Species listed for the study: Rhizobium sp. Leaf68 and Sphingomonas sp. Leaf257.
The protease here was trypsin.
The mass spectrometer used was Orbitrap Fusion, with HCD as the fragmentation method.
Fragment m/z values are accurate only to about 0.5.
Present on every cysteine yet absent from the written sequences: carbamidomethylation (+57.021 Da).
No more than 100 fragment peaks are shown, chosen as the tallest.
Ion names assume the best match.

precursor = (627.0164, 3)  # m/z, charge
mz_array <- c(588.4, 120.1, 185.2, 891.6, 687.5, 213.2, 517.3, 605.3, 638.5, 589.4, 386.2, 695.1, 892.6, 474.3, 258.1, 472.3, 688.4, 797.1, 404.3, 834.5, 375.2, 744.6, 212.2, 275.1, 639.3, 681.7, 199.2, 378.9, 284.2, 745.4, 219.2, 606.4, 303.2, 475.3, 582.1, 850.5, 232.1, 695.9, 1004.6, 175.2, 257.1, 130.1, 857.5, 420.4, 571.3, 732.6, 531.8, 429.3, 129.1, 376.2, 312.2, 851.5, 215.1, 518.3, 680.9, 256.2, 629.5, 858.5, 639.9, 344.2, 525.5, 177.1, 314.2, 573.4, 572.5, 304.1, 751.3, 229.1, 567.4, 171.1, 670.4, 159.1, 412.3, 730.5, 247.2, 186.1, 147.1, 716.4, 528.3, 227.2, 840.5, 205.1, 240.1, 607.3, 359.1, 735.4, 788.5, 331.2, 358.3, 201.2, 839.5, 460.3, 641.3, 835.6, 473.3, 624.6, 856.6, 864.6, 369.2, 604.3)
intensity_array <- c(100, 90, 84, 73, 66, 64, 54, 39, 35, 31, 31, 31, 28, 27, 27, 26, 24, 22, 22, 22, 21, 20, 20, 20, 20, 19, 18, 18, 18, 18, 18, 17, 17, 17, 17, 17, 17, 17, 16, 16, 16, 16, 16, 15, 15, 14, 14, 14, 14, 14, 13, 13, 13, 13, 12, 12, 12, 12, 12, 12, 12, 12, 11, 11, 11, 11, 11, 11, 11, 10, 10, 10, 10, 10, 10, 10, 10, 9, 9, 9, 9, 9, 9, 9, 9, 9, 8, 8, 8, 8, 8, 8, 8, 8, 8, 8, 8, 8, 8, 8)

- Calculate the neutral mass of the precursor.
  The neutral mass is 1878.027 Da, from (m/z − 1.00728) × 3.

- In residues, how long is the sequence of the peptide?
  Its length is 17 residues.

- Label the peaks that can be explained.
  - 147.1: y1 +K
- 275.1: y2 +Q
- 404.3: y3 +E
- 517.3: y4 +L
- 588.4: y5 +A
- 834.5: y7 +FV
- 891.6: y8 +G
- 1004.6: y9 +L
- 213.2: b2 +IV
- 312.2: b3 +V
- 573.4: b5 +FN
- 129.1: y1-H2O
- 130.1: y1-NH3
- 386.2: y3-H2O
- 571.3: y5-NH3
- 185.2: a2
- 670.4: b6-NH3 or y6-NH3
- 687.5: y6 or b6
- 120.1: F immonium
- 518.3: y4+i
- 589.4: y5+i
- 835.6: y7+i
- 892.6: y8+i

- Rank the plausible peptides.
  1. IVVFNNSTLGFVALEQK (secure)

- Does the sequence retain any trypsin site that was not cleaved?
  There are none.